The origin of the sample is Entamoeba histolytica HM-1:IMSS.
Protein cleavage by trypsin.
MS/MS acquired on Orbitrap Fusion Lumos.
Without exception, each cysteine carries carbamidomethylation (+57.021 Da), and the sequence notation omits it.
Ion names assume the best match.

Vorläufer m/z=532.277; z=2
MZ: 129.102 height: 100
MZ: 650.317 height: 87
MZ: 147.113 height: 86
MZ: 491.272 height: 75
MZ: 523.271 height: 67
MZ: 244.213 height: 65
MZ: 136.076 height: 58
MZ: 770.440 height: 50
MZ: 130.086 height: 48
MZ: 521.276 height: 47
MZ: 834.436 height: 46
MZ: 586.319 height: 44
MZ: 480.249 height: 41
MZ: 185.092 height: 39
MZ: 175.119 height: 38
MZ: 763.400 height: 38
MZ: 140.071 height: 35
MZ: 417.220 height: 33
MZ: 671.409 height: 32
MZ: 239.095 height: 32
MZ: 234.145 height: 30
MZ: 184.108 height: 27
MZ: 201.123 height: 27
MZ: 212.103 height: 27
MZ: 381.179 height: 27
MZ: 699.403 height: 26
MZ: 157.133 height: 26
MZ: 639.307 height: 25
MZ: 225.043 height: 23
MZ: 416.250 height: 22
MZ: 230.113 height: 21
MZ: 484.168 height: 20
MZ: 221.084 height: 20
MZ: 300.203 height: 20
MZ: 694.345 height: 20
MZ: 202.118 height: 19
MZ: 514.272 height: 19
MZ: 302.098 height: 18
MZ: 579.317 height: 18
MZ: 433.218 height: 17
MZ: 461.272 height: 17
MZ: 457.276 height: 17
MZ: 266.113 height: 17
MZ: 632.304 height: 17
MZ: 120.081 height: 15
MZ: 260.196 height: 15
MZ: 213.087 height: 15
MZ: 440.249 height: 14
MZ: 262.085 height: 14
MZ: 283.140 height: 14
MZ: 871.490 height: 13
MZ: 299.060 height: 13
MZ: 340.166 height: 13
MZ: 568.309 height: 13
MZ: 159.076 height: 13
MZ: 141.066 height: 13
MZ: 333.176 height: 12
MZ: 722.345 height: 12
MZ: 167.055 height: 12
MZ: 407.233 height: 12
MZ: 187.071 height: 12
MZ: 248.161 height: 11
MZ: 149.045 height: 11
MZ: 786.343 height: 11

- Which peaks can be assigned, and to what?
  147.113 -> y1 +K, 260.196 -> y2 +I, 407.233 -> y3 +M[Oxidation], 521.276 -> y4 +N, 650.317 -> y5 +E, 763.400 -> y6 +L, 834.436 -> y7 +A, 230.113 -> b2 +QT, 129.102 -> y1-H2O, 130.086 -> y1-NH3, 457.276 -> y4-CH4SO, 586.319 -> y5-CH4SO, 632.304 -> y5-H2O, 699.403 -> y6-CH4SO, 770.440 -> y7-CH4SO, 871.490 -> y8-CH4SO, 212.103 -> b2-H2O, 213.087 -> b2-NH3, 283.140 -> b3-H2O, 639.307 -> b6-H2O, 786.343 -> b7-H2O, 202.118 -> a2, 523.271 -> precursor-H2O^2

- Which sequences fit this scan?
  QTALENM[Oxidation]IK
How sure: 99%

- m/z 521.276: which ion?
  m/z 521.276 is identified as y4, representing the last 4 residues (NMIK), charge 1+.